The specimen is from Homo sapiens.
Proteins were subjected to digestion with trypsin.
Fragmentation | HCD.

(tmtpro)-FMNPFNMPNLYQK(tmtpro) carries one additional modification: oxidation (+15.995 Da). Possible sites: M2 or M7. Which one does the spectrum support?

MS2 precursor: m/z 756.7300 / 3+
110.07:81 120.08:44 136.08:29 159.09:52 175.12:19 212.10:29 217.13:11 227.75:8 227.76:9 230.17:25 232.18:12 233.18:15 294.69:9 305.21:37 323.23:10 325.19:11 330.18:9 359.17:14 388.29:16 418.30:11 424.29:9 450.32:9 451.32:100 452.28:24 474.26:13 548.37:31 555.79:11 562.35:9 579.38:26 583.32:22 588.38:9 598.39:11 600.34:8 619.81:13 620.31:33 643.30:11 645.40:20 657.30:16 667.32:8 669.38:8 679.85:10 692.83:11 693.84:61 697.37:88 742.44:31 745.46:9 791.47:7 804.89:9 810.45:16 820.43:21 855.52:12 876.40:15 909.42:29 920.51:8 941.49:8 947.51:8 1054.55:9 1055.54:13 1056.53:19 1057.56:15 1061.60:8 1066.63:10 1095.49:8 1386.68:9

Putting the modification on M7 matches b2+ at 583.32, b3+ at 697.37 and b6+ at 1055.54; putting it on M2 does not. The modification sits at M7, so the peptide is (tmtpro)-FMNPFNM(ox)PNLYQK(tmtpro).

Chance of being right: 99%
Explained peaks:
m/z 451.32: y1+
m/z 579.38: y2+
m/z 742.44: y3+
m/z 855.52: y4+
m/z 1066.63: y6+
m/z 452.28: b1+
m/z 583.32: b2+
m/z 697.37: b3+
m/z 941.49: b5+
m/z 1055.54: b6+
m/z 562.35: y2-NH3+
m/z 424.29: a1+
m/z 669.38: a3+
m/z 325.19: internal PNL
m/z 359.17: internal NPF
m/z 120.08: Imm-F
m/z 136.08: Imm-Y
m/z 305.21: intact tag